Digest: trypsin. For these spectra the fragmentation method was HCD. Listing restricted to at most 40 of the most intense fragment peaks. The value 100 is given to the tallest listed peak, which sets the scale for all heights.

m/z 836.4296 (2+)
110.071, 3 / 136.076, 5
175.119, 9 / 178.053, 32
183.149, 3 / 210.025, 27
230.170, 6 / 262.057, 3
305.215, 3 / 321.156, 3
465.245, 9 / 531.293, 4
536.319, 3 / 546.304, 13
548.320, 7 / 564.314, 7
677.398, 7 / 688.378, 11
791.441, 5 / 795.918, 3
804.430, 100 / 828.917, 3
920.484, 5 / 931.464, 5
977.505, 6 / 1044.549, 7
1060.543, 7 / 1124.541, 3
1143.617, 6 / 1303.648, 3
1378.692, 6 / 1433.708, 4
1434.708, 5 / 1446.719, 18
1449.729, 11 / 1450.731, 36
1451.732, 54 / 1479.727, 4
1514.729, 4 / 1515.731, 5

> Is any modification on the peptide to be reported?
Modified: yes (a TMTpro tag on the N-terminus, carbamidomethylation on C1 and oxidation on M7).

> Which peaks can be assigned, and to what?
y1 +R 175.119, y4 +PIY 548.320, b1 +[TMTpro]-C[Carbamidomethyl] 465.245, b2 +V 564.314, b3 +L 677.398, b4 +N 791.441, b5 +E 920.484, b6 +G 977.505, b7 +M[Oxidation] 1124.541, y2-NH3 321.156, y4-NH3 531.293, y6-CH4SO 688.378, y8-CH4SO 931.464, y9-CH4SO 1044.549, y10-CH4SO 1143.617, b2-H2O 546.304, b7-CH4SO 1060.543, b10-H2O 1479.727, a2 536.319, precursor-CH4SO^2+ 804.430, Y immonium 136.076, tag ion 305.215

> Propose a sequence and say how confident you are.
[TMTpro]-C[Carbamidomethyl]VLNEGM[Oxidation]PIYR, probability 99%

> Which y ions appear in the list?
y1 and y4.